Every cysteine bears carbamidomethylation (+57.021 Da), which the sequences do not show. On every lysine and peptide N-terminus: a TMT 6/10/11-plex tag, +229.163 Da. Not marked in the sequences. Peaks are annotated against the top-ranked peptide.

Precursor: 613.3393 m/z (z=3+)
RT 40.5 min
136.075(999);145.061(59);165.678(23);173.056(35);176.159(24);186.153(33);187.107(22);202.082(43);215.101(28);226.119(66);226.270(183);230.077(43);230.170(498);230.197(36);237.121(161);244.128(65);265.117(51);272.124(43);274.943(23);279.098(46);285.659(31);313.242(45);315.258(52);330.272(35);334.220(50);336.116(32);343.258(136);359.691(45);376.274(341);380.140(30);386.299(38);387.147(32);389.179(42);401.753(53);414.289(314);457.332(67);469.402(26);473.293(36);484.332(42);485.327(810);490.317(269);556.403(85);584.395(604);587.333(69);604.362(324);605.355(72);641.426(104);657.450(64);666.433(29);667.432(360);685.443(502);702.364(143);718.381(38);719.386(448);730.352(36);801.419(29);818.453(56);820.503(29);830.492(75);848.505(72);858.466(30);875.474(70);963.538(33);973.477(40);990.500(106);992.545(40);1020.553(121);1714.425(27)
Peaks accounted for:
- imm. Y, 136.075
- int(N[Deamidated]G-CO), 145.061
- int(N[Deamidated]G), 173.056
- int(VD-CO), 187.107
- int(DN-CO), 202.082
- int(VD), 215.101
- int(DN), 230.077
- whole tag, 230.170
- int(TY-CO), 237.121
- int(TY), 265.117
- int(N[Deamidated]GV), 272.124
- int(YN[Deamidated]), 279.098
- a1, 315.258
- int(YN[Deamidated]G), 336.116
- y1, 376.274
- a2, 386.299
- int(N[Deamidated]GVD), 387.147
- b2, 414.289
- a3, 457.332
- y2-NH3, 473.293
- b3, 485.327
- y2, 490.317
- a4, 556.403
- b4, 584.395
- y3-NH3, 587.333
- y3, 604.362
- a5, 657.450
- b5-H2O, 667.432
- b5, 685.443
- y4-NH3, 702.364
- y4, 719.386
- y5, 818.453
- b6-H2O, 830.492
- b6, 848.505
- y6, 875.474
- b7, 963.538
- y7-NH3, 973.477
- y7, 990.500
- b8, 1020.553
Interpretation: LAAVTYN[Deamidated]GVDNNK
Conf.: almost certain, 99%
Mods: deamidation on N7 | Calculated mass: 1836.9987 Da | Matched intensity: 83% | Taxon: Homo sapiens | Precursor neutral mass: 1836.996 Da | Order taken from the database: L1-A2

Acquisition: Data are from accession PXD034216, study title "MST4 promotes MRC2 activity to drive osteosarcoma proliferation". The specimen is from Homo sapiens. Recorded for this sample: strain: SaOS-2; material: osteosarcoma cells; tmt mix: MST4 overexpression and empty vector control, three replicates each. Protein cleavage by trypsin. The instrument in this experiment was Orbitrap Fusion; ions were fragmented by HCD.